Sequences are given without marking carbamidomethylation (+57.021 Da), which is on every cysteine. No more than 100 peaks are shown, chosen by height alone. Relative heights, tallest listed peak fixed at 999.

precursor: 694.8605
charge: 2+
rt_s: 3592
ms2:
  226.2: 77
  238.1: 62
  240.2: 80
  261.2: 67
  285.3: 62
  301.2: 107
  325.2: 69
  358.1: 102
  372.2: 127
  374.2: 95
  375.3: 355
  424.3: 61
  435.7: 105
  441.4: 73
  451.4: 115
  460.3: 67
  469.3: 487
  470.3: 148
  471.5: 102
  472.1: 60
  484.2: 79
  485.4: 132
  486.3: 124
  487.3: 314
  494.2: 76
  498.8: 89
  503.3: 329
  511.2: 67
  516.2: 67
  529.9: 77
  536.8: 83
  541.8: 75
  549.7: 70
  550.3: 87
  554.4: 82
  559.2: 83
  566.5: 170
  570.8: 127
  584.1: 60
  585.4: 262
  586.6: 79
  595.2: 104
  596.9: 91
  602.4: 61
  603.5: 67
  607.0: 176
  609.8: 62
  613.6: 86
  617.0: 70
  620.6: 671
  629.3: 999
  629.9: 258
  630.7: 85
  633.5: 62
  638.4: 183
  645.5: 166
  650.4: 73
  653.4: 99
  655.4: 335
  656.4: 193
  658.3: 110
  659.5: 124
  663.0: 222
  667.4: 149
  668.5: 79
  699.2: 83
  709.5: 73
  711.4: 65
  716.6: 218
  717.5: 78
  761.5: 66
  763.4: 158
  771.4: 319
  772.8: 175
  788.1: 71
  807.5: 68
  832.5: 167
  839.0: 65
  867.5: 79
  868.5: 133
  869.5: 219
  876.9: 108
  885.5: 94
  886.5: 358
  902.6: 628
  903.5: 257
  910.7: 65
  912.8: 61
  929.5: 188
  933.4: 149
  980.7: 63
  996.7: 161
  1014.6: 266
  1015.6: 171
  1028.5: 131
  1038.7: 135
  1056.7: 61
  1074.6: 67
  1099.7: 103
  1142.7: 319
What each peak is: 375.3 (y3 +KDL) | 503.3 (y4 +Q) | 602.4 (y5 +V) | 716.6 (y6 +N) | 902.6 (y7 +W) | 1015.6 (y8 +L) | 374.2 (b4) | 487.3 (b5 +L) | 886.5 (b8 +WNV) | 1014.6 (b9 +Q) | 1142.7 (b10 +K) | 585.4 (y5-NH3) | 885.5 (y7-NH3) | 1099.7 (y9-NH3) | 469.3 (b5-H2O) | 655.4 (b6-H2O) | 868.5 (b8-H2O) | 869.5 (b8-NH3) | 645.5 (a6) | 717.5 (y6 isotope) | 903.5 (y7 isotope)
Peptide matches:
#1 SANTLWNVQKDL - 0.99
Mods: none; Monoisotopic mass: 1387.7096 Da; Precursor mass error: -2.3 ppm; Bond coverage: 7 of 11

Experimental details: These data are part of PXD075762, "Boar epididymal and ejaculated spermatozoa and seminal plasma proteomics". Organism: Sus scrofa domesticus. The study characterises the proteomes of boar epididymal spermatozoa, ejaculated spermatozoa and seminal plasma to identify seminal plasma proteins bound to ejaculated sperm. Pooled samples from several boars were separated by SDS-PAGE into 20 gel bands each, and each band was analysed by nanoLC-MS/MS, in technical triplicate for the sperm samples. Sample details: strain: Pietrain; material: epididymal spermatozoa; health: mature fertile; fraction: gel band 18; extract: SDS extraction, SDS-PAGE in-gel tryptic digest. The digestion used trypsin. Instrument and fragmentation method: LTQ Orbitrap Velos, CID. Fragment tolerance: 0.5 m/z.